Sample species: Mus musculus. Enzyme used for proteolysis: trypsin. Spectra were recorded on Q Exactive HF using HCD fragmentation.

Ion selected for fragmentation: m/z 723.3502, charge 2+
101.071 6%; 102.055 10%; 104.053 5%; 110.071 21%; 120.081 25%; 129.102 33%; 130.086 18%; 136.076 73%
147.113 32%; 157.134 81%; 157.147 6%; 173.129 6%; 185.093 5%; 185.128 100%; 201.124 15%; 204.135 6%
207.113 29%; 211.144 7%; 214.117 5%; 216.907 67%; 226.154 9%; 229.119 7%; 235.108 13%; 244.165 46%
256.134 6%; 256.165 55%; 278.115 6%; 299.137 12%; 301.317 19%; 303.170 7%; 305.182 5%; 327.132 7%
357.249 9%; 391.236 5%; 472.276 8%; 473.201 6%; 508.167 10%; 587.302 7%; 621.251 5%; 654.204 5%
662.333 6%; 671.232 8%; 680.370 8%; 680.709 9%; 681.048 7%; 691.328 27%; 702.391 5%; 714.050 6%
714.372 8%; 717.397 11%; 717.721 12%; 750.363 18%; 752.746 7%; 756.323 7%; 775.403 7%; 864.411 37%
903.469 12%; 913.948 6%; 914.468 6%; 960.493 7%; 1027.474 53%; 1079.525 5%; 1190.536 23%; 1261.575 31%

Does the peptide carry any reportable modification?
No, nothing to report.

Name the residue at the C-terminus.
K (lysine).

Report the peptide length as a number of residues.
Residue count: 12.

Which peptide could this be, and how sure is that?
ALAYYNYDDLPK (prob. 99%)

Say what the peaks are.
129.102 y1-H2O+
130.086 y1-NH3+
136.076 immonium Y
147.113 y1+
157.134 a2+
185.128 b2+
201.124 DL-CO internal
207.113 AY-CO internal
211.144 LP internal
226.154 y2-H2O+
229.119 DL internal
235.108 AY internal
244.165 y2+
256.165 b3+
278.115 YN internal
299.137 YY-CO internal
327.132 YY internal
357.249 y3+
472.276 y4+
508.167 NYDD internal
587.302 y5+
750.363 y6+
864.411 y7+
1027.474 y8+
1190.536 y9+
1261.575 y10+

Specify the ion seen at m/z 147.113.
For m/z 147.113, the assignment is y1+: the last residue (K), charge 1+.

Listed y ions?
y1, y2, y3, y4, y5, y6, y7, y8, y9 and y10.

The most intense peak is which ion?
Peak at m/z 185.128, assigned b2+: the first 2 residues (AL), charge 1+.